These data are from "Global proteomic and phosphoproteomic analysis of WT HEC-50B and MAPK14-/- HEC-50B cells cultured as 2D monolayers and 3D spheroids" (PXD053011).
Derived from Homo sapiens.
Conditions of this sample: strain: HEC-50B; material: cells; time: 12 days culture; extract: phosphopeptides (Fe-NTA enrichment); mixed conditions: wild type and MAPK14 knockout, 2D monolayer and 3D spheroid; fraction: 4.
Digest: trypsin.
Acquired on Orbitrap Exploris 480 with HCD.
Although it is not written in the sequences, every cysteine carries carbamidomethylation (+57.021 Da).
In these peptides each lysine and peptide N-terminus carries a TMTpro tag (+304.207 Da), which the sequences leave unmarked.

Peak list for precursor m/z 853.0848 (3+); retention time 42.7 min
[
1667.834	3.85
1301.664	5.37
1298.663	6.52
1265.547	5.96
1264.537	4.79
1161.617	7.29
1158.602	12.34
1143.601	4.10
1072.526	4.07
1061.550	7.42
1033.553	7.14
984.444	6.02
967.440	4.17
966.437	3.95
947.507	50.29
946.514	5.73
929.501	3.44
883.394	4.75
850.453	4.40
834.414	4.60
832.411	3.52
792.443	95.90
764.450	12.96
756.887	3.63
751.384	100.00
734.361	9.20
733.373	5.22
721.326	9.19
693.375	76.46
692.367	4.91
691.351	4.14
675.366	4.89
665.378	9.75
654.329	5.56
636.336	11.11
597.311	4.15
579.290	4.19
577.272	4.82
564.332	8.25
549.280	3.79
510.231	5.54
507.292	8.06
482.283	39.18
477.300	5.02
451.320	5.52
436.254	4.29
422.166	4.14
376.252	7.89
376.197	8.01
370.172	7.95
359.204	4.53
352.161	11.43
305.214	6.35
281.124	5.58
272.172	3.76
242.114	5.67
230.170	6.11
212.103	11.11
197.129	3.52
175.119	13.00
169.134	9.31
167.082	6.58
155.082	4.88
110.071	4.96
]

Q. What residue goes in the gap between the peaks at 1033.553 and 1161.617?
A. The interval measures 128.064 and matches glutamine (Q), residue mass 128.059.

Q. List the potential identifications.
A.
1. ATSEVPGSQAS[Phospho]PNPVPGDGLHR (secure)

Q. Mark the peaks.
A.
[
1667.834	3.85 y17-H3PO4
1301.664	5.37 b11-H3PO4
1298.663	6.52 y13-H3PO4
1265.547	5.96 ?
1264.537	4.79 ?
1161.617	7.29 b9
1158.602	12.34 y11
1143.601	4.10 b9-H2O
1072.526	4.07 ?
1061.550	7.42 y10
1033.553	7.14 b8
984.444	6.02 ?
967.440	4.17 ?
966.437	3.95 ?
947.507	50.29 y9
946.514	5.73 b7
929.501	3.44 y9-H2O
883.394	4.75 ?
850.453	4.40 y8
834.414	4.60 y17-H3PO4 2+
832.411	3.52 ?
792.443	95.90 b5
764.450	12.96 a5
756.887	3.63 ?
751.384	100.00 y7
734.361	9.20 y7-NH3
733.373	5.22 y7-H2O
721.326	9.19 ?
693.375	76.46 b4
692.367	4.91 ?
691.351	4.14 ?
675.366	4.89 b4-H2O
665.378	9.75 a4
654.329	5.56 y6
636.336	11.11 ?
597.311	4.15 y5
579.290	4.19 ?
577.272	4.82 internal PGDGLH
564.332	8.25 b3
549.280	3.79 ?
510.231	5.54 ?
507.292	8.06 ?
482.283	39.18 y4
477.300	5.02 b2
451.320	5.52 ?
436.254	4.29 ?
422.166	4.14 ?
376.252	7.89 b1
376.197	8.01 y7 2+
370.172	7.95 internal PGSQ
359.204	4.53 ?
352.161	11.43 ?
305.214	6.35 whole tag
281.124	5.58 ?
272.172	3.76 ?
242.114	5.67 internal PGS
230.170	6.11 ?
212.103	11.11 internal PN
197.129	3.52 internal VP
175.119	13.00 y1
169.134	9.31 internal VP-CO
167.082	6.58 ?
155.082	4.88 internal PG
110.071	4.96 imm H
]

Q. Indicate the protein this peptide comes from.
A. Target of EGR1 protein 1 (TOE1, Q96GM8), residues 418 to 439.